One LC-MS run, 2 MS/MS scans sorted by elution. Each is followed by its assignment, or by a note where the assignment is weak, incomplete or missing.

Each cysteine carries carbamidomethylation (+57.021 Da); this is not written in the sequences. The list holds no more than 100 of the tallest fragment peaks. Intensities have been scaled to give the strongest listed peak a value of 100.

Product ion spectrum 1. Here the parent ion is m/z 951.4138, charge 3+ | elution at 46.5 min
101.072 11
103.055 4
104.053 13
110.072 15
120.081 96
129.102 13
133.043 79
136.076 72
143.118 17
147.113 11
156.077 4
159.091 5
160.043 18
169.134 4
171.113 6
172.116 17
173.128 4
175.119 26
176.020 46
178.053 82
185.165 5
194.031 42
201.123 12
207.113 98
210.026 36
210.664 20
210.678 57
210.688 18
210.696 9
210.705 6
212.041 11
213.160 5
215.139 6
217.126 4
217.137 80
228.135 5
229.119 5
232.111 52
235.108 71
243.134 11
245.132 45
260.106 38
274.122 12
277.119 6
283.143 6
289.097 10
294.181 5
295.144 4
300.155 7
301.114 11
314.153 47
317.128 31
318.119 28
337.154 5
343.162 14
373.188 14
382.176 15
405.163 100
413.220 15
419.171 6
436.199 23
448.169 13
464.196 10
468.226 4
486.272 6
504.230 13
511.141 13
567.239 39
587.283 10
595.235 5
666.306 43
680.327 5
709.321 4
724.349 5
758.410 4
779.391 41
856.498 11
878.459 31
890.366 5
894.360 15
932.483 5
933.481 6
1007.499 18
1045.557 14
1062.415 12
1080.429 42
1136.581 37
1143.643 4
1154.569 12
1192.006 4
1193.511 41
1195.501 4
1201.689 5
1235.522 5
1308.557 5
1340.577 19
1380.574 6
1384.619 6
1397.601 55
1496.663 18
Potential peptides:
- AYFSCGGAEHEKEDDFEVLVMCTR with an M+2 precursor, 0.99
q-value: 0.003; Order not fixed by the main ion series: A1-Y2, S4-H10, E11-E13, C22-T23
Fragment annotation:
- 175.12: y1
- 436.20: y3
- 567.24: y4
- 666.31: y5
- 779.39: y6
- 878.46: y7
- 1007.50: y8
- 1154.57: y9
- 1384.62: y11
- 1308.56: y22(2+)
- 235.11: b2
- 382.18: b3
- 1080.43: b10
- 419.17: y3-NH3
- 1062.42: b10-H2O
- 207.11: a2
- 504.23: int(LVMC)
- 104.05: immonium M
- 110.07: immonium H
- 120.08: immonium F
- 133.04: immonium C(cam)
- 136.08: immonium Y

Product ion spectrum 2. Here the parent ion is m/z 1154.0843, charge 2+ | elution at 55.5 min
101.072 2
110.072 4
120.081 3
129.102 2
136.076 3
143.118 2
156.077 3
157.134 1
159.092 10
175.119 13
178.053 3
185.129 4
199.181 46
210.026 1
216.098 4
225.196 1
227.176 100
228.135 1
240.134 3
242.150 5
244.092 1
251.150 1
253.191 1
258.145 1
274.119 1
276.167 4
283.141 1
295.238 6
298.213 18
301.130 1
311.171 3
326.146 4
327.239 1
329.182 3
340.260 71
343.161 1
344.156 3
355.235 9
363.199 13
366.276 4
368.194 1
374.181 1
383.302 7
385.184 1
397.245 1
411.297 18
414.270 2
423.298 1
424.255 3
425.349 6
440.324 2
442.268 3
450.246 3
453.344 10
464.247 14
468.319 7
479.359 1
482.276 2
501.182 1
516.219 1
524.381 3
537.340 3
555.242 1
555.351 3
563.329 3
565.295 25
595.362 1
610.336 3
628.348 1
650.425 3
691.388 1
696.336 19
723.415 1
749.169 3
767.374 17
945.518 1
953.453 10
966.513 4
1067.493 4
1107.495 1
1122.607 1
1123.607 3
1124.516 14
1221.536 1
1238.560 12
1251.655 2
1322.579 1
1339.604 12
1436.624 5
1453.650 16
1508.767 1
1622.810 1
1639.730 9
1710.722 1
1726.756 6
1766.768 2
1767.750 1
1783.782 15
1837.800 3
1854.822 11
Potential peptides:
- GLSANEINEQQGVFQQLFQR with an M+1 precursor, 0.55
- GLSANEINEQQ[Deamidated]GVFQQLFQR, 0.15
A deamidated peptide is hard to tell from a heavier isotope of the unmodified one.
Fragment annotation for the first candidate:
- 175.12: y1
- 450.25: y3
- 563.33: y4
- 691.39: y5
- 966.51: y7
- 1122.61: y9
- 258.15: b3
- 329.18: b4
- 240.13: b3-H2O
- 311.17: b4-H2O
- 555.24: b6-NH3
- 143.12: a2
- 101.07: immonium Q
- 120.08: immonium F
- 1123.61: y9 isotope

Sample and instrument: Species of origin: Macrostomum lignano. Sample conditions: strain: DV1; material: tail tissue; extract: deglycosylated. For digestion, trypsin was used. For these measurements the instrument was Q Exactive and fragmentation was done by HCD.